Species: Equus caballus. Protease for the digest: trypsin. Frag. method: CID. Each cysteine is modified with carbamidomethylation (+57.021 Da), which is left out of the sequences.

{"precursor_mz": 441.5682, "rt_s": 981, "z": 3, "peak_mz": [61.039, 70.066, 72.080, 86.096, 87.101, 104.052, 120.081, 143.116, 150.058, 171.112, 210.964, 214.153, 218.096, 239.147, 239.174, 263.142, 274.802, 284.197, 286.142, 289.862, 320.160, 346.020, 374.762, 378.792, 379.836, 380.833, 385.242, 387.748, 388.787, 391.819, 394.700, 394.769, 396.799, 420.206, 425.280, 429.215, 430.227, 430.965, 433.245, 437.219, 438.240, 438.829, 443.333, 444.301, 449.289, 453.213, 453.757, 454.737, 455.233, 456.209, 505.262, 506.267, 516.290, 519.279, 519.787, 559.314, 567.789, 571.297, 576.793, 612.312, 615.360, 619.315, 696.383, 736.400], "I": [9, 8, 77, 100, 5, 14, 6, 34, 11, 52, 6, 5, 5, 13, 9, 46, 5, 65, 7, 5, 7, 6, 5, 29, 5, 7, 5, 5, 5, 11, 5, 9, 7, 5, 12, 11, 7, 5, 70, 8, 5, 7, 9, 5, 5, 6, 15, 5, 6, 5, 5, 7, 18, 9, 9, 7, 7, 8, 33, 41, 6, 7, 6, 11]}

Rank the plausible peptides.
VADMPLHSPLSR, probability 98%

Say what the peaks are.
559.31: y5
696.38: y6
453.76: y8++
519.28: y9++
576.79: y10++
612.31: y11++
171.11: b2
286.14: b3
567.79: y10-H2O++
143.12: a2
70.07: imm(P)
72.08: imm(V)
86.10: imm(L/I)
104.05: imm(M)
87.10: imm(L/I) M+1

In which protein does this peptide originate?
Sperm microtubule inner protein 10 (SPMIP10, A0A9L0TFL8), residues 123 to 134.

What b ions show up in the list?
b2 and b3.

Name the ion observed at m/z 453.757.
It is y8++ at m/z 453.757: the last 8 residues (PLHSPLSR), charge 2+.